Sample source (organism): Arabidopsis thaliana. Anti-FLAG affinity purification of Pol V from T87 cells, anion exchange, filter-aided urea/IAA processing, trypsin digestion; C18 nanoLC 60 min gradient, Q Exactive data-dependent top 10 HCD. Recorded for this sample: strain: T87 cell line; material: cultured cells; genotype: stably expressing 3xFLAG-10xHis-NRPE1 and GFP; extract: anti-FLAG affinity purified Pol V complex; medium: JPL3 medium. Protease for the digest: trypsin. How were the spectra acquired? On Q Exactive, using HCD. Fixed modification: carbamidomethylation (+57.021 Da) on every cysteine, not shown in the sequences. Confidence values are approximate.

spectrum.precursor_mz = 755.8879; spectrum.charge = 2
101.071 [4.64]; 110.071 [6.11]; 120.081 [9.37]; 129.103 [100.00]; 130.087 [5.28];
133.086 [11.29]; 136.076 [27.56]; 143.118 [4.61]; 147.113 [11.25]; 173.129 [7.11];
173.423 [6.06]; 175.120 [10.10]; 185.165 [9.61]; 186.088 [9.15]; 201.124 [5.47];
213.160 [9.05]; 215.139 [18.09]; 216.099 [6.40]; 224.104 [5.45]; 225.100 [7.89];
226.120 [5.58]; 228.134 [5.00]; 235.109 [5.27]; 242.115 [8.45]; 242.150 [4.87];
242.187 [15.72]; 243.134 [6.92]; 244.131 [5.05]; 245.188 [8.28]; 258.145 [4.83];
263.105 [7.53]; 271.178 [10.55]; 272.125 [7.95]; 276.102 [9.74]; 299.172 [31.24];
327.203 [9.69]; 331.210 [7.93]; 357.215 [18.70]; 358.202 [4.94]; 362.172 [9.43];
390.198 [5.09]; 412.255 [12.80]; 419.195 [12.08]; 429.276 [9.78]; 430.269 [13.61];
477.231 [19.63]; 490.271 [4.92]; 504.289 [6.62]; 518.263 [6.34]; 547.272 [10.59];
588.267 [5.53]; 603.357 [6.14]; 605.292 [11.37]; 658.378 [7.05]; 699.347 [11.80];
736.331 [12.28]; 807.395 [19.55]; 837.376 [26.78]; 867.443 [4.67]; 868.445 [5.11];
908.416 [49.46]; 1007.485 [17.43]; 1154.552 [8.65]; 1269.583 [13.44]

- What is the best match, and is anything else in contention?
  * LKDFVATMQSNEK 0.99

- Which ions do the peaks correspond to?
  101.071 -> Imm-Q, 120.081 -> Imm-F, 129.103 -> y1-H2O, 130.087 -> y1-NH3, 147.113 -> y1, 242.187 -> b2, 258.145 -> y2-H2O, 357.215 -> b3, 362.172 -> int DFV, 390.198 -> y3, 419.195 -> y7(2+), 477.231 -> y4, 490.271 -> int KDFV, 504.289 -> b4, 588.267 -> y5-NH3, 603.357 -> b5, 605.292 -> y5, 699.347 -> y12(2+), 736.331 -> y6, 837.376 -> y7, 908.416 -> y8, 1007.485 -> y9, 1154.552 -> y10, 1269.583 -> y11

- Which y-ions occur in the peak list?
  y1, y3, y4, y5, y6, y7, y8, y9, y10, y11 and y12.

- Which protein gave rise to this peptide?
  Serine hydroxymethyltransferase 2, mitochondrial (SHM2, Q94C74), residues 472 to 484 (other genes whose proteins hold it: 1).